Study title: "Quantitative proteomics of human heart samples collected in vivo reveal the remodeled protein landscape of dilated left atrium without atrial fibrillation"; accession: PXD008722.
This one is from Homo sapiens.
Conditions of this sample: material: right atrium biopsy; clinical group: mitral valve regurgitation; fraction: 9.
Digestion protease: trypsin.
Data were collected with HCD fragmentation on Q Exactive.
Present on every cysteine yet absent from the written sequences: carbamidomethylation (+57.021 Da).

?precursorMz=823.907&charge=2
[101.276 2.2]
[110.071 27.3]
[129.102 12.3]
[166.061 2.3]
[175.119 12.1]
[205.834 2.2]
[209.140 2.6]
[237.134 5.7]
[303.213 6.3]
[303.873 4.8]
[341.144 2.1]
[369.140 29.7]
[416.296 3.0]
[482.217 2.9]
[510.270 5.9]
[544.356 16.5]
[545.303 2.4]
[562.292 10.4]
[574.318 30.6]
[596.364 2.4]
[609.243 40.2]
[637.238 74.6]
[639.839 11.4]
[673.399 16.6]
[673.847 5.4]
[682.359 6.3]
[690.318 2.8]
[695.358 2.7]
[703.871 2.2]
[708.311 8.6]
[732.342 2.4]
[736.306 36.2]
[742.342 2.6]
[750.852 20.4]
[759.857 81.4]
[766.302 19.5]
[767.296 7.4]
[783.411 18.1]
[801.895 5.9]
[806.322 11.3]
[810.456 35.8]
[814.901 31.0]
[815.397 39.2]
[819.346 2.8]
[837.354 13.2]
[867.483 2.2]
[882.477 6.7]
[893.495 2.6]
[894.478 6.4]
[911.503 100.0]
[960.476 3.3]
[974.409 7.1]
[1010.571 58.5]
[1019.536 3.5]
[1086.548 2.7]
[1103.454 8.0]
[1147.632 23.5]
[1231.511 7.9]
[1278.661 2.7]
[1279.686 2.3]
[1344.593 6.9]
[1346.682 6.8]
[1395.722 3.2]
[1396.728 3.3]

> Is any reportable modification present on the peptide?
Yes: cyclisation to pyroglutamate on the N-terminus.

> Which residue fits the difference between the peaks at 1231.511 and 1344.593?
Gap 113.082: leucine or isoleucine (L/I), residue mass 113.084.

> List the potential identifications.
(-17.03)-QEQMHVTHEQIRK
Confidence in the match: confident, 99%
Other candidates: none found

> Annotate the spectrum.
immonium H: 110.071
y1-H2O+: 129.102
int. HV-CO: 209.140
int. HV: 237.134
y2+: 303.213
a3+: 341.144
b3+: 369.140
y3+: 416.296
y4+: 544.356
y9++: 574.318
a5+: 609.243
b5+: 637.238
y10++: 639.839
y5+: 673.399
y11-NH3++: 695.358
y11++: 703.871
a6+: 708.311
b6+: 736.306
b12-NH3++: 742.342
b12++: 750.852
y6+: 810.456
prec-H2O++: 814.901
prec-NH3++: 815.397
b7-H2O+: 819.346
b7+: 837.354
y7-H2O+: 893.495
y7-NH3+: 894.478
y7+: 911.503
b8+: 974.409
y8+: 1010.571
b9+: 1103.454
y9+: 1147.632
b10+: 1231.511
y10+: 1278.661
b11+: 1344.593